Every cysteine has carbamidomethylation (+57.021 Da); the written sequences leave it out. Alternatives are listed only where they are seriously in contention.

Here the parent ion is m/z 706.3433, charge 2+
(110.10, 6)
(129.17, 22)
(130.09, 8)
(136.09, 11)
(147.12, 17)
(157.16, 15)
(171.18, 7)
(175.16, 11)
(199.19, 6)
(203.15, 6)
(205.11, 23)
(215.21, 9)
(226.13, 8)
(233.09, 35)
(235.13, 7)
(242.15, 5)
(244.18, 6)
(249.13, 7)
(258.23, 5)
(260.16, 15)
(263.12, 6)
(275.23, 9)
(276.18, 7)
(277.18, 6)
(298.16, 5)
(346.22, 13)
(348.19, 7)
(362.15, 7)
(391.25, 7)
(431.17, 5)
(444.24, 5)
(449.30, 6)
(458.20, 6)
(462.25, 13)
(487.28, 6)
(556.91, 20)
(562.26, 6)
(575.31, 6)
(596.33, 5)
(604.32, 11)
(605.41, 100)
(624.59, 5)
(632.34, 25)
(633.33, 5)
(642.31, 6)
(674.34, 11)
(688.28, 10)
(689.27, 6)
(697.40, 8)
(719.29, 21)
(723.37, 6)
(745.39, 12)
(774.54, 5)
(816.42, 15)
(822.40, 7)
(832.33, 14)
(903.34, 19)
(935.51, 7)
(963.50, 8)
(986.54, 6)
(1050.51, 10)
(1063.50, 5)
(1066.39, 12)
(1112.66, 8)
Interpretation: VDM(ox)SM(ox)ALGLSDIK
P(correct): 99%
Lower-ranked matches: none close
Theoretical neutral mass: 1410.6735 Da
Bond coverage: 10 of 12
Residues the ladder does not order: V1-D2, S10-D11
Peaks accounted for:
y6 632.34
y1-H2O 129.17
y1 147.12
y8 816.42
y2 260.16
y4 462.25
y7 745.39
y10 1050.51
b2 215.21
y9 963.50
prec-H2O^2 697.40
b3 362.15
y5 575.31
y6 isotope 633.33
b4-H2O 431.17
y2-H2O 242.15
y4-H2O 444.24

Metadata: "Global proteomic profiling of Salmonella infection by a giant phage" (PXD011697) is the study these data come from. The sample was sourced from Salmonella phage SPN3US. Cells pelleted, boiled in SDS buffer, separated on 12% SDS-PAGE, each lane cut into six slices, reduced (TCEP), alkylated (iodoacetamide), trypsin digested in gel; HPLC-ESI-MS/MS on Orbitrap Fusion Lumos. Experimental condition: material: cells; medium: M9CA medium with glucose. Proteins were cut into peptides with trypsin. Spectrometer: Orbitrap Fusion Lumos. Fragment tolerance: 0.5 m/z.